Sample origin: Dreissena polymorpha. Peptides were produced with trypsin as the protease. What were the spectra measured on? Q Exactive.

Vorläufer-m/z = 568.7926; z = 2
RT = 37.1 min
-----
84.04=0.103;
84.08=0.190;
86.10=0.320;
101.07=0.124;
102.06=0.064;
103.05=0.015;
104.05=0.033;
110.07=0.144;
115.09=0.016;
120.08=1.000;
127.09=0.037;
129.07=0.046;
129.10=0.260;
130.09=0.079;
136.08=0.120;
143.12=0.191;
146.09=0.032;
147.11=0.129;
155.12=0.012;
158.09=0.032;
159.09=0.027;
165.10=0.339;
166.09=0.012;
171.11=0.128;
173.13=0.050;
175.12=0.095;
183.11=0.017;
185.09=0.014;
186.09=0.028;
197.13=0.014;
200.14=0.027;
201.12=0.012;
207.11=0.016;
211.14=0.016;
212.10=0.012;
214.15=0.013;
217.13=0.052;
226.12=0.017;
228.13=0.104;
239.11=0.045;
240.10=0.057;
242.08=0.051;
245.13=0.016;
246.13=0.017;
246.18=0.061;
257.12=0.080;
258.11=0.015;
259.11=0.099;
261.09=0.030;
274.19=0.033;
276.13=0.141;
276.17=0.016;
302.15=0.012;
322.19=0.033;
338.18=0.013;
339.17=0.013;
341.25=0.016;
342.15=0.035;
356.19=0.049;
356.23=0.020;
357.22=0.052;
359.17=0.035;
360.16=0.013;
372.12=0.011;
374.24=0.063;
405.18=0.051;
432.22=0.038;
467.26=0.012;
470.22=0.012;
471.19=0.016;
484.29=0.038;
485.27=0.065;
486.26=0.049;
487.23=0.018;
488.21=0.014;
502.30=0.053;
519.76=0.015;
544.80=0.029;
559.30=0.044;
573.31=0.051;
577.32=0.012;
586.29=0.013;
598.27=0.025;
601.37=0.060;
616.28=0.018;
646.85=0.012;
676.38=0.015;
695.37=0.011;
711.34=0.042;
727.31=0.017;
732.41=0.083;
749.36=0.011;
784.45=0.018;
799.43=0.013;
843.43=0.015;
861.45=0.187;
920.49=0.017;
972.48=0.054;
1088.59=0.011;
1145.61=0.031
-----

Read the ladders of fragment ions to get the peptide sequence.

Precursor at m/z 568.7926 and 2+, hence neutral mass 1135.571 Da.

y fragments, read from the C-terminus, starting with one water and one proton (19.018):
y1 147.11: +128.09 = K
y2 246.18: +99.07 = V
y3 374.24: +128.06 = Q
y4 502.30: +128.06 = Q
y5 601.37: +99.07 = V
y6 732.41: +131.04 = M
y7 861.45: +129.04 = E
Delta mass, final y ion to intact peptide (MH+): 275.13 = possibly F + Q, or K + M(+15.99)

b series, N-terminal residue first, counted from a proton (1.007):
b2 276.13: +275.12 = possibly F + Q, or K + M(+15.99)
b3 405.18: +129.05 = E

Reading, N- to C-terminus: [275.12 Da]EMVQQVK (unresolved stretches are given as masses).

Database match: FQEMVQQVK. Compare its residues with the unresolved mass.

- FQ: calculated 275.127, observed 275.12
Total: 1135.570 Da calculated, 1135.571 Da from the precursor.

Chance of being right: 99%
Assignments: 147.11 [y1], 246.18 [y2], 374.24 [y3], 502.30 [y4], 601.37 [y5], 732.41 [y6], 861.45 [y7], 276.13 [b2], 405.18 [b3], 129.10 [y1-H2O], 130.09 [y1-NH3], 357.22 [y3-NH3], 484.29 [y4-H2O], 485.27 [y4-NH3], 843.43 [y7-H2O], 972.48 [y8-NH3], 486.26 [y8-H2O++], 259.11 [b2-NH3], 342.15 [internal EMV-H2O], 356.19 [internal VQQ], 359.17 [internal MVQ], 360.16 [internal EMV], 487.23 [internal MVQQ], 488.21 [internal QEMV], 84.04 [E-H2O immonium], 84.08 [K-NH3 immonium], 101.07 [Q immonium], 102.06 [E immonium], 104.05 [M immonium], 120.08 [F immonium]